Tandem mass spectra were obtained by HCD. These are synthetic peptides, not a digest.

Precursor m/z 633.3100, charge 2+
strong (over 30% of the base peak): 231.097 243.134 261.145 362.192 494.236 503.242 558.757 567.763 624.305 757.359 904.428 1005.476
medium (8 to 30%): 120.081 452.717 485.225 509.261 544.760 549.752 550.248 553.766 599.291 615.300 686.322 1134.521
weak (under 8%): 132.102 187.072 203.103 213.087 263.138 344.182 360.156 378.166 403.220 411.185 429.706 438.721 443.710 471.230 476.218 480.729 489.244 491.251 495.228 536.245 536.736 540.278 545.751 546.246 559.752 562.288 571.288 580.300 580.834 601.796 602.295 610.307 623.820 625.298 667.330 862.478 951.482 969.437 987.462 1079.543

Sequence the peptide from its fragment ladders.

The precursor, m/z 633.3100 with charge state 2+, has neutral mass 1264.605 Da.

y ladder (C-terminus first), start = water + proton (19.018):
y1 132.102: +113.084 = L/I
y2 261.145: +129.043 = E
y3 362.192: +101.047 = T
y4 509.261: +147.069 = F
y5 580.300: +71.039 = A
y6 667.330: +87.030 = S
y8 951.482: +284.152 = a gap that fits Q + R (order open)
y9 1079.543: +128.061 = Q
From the last y ion to the whole peptide (MH+): 186.07 = a gap that fits W, or A + D, or E + G (order open)

b series | from N-terminus | start H+ (1.007):
b(n) 187.072: +186.065 = a gap that fits W, or A + D, or E + G (order open)
b(n) 471.230: +284.158 = a gap that fits Q + R (order open)
b(n) 599.291: +128.061 = Q
b(n) 686.322: +87.031 = S
b(n) 757.359: +71.037 = A
b(n) 904.428: +147.069 = F
b(n) 1005.476: +101.048 = T
b(n) 1134.521: +129.045 = E
Spacing between the final b ion and MH+ minus water: 113.08 = L/I

From b 471.230, y 951.482 and the neutral mass: 156.09 = R

Result: <186.065>QRQSAFTEL, incomplete where a mass is shown. Each L may be isoleucine.

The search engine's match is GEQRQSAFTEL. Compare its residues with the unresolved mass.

GE accounts for the 186.065 gap (calc. 186.064).
Calculated mass 1264.605 Da; observed 1264.605 Da.

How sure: 0.99
Annotation:
  132.102 y1
  261.145 y2
  362.192 y3
  509.261 y4
  580.300 y5
  667.330 y6
  951.482 y8
  1079.543 y9
  540.278 y9++
  187.072 b2
  471.230 b4
  599.291 b5
  686.322 b6
  757.359 b7
  904.428 b8
  452.717 b8++
  1005.476 b9
  503.242 b9++
  1134.521 b10
  567.763 b10++
  243.134 y2-H2O
  344.182 y3-H2O
  491.251 y4-H2O
  562.288 y5-H2O
  443.710 b8-H2O++
  987.462 b9-H2O
  494.236 b9-H2O++
  558.757 b10-H2O++
  624.305 precursor-H2O++
  203.103 internal-TE-CO
  213.087 internal-TE-H2O
  231.097 internal-TE
  360.156 internal-FTE-H2O
  378.166 internal-FTE
  120.081 imm. F